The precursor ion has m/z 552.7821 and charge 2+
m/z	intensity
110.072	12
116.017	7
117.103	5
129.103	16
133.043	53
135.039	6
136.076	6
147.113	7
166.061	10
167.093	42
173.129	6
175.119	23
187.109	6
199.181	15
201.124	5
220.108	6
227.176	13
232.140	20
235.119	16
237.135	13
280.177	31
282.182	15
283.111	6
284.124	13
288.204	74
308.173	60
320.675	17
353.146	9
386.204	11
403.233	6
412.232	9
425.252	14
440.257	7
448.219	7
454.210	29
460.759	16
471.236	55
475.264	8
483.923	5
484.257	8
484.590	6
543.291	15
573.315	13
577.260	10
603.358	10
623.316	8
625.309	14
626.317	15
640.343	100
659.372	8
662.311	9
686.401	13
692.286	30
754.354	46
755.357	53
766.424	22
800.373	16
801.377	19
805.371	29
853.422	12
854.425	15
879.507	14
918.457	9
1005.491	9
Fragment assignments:
y1 +R	175.119
y2 +G	232.140
y4 +TN[Deamidated]	448.219
y5 +E	577.260
y6 +D	692.286
y7 +I	805.371
y8 +I	918.457
y9 +S	1005.491
b2 +VS	187.109
b3-H2O	282.182
Putative peptide: VSIIDETN[Deamidated]GR
Assignment confidence: fairly high, 90%
Formula: C45H77N13O19
Monoisotopic mass: 1103.5459 Da
Matched intensity: 13%
Backbone bonds with an ion: 8 of 9
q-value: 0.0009

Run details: The proteins had been digested by trypsin. Mass spectrometer: Orbitrap Fusion Lumos. Fragmentation method: HCD.